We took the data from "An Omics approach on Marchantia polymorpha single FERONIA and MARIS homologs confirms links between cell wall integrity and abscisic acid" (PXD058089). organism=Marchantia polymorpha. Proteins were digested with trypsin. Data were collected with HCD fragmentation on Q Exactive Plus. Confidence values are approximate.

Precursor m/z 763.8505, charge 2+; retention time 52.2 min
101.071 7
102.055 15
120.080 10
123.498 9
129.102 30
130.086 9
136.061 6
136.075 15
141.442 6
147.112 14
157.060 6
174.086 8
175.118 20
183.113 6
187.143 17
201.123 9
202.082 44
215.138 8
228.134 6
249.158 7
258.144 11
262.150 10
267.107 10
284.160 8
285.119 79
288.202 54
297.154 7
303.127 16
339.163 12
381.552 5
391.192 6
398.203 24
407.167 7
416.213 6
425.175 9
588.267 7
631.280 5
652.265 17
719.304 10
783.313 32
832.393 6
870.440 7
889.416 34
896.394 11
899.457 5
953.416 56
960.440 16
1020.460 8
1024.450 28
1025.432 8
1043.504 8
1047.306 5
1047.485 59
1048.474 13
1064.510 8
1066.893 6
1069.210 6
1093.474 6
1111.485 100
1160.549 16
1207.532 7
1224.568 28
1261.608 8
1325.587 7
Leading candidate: NSTISAGLMNM[Oxidation]ESR - 0.95
Theoretical neutral mass: 1525.6865 Da | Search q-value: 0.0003 | Taxon: Marchantia polymorpha | Residues the ladder does not order: N1-S2, N10-M11
Ions assigned:
102.055 → imm(E)
174.086 → a2
175.118 → y1
183.113 → internal IS-H2O
187.143 → internal TI-CO
201.123 → internal IS
202.082 → b2
215.138 → internal TI
262.150 → y2
285.119 → b3-H2O
303.127 → b3
391.192 → y3
398.203 → b4-H2O
416.213 → b4
588.267 → y5-CH4SO
652.265 → y5
783.313 → y6
832.393 → y7-CH4SO
889.416 → y8-CH4SO
896.394 → y7
953.416 → y8
1024.450 → y9
1047.485 → y10-CH4SO
1093.474 → y10-H2O
1111.485 → y10
1207.532 → y11-NH3
1224.568 → y11